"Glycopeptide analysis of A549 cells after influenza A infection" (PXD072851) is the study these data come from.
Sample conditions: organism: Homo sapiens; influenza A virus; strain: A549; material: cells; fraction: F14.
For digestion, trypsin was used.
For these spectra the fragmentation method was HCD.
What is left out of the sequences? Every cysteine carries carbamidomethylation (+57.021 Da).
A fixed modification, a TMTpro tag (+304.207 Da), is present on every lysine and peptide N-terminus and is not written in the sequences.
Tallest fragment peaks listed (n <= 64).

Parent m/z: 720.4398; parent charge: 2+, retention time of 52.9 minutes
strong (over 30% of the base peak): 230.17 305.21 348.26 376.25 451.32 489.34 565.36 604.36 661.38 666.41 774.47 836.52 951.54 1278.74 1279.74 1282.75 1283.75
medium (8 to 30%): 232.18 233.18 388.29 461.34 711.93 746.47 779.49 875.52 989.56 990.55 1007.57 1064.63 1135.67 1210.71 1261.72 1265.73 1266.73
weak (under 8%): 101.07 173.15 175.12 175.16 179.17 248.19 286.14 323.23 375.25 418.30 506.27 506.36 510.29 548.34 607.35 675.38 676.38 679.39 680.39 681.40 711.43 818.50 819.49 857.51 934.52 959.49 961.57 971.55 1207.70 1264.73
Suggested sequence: AIDGITNK
Confidence in the match: 50%
Also possible: ALDGITNK, 45%
Measured neutral mass: 1438.865 Da
Annotation under the best match:
ion	m/z
y1	451.32
y2	565.36
y3	666.41
y4	779.49
y5	836.52
y6	951.54
y7	1064.63
b1	376.25
b2	489.34
b3	604.36
b4	661.38
b5	774.47
b6	875.52
b7	989.56
y2-NH3	548.34
y5-H2O	818.50
y5-NH3	819.49
y6-NH3	934.52
b6-H2O	857.51
b7-H2O	971.55
a1	348.26
a2	461.34
a5	746.47
a7	961.57
parent-H2O^2+	711.43
parent-NH3^2+	711.93
int IDG	286.14
whole tag	305.21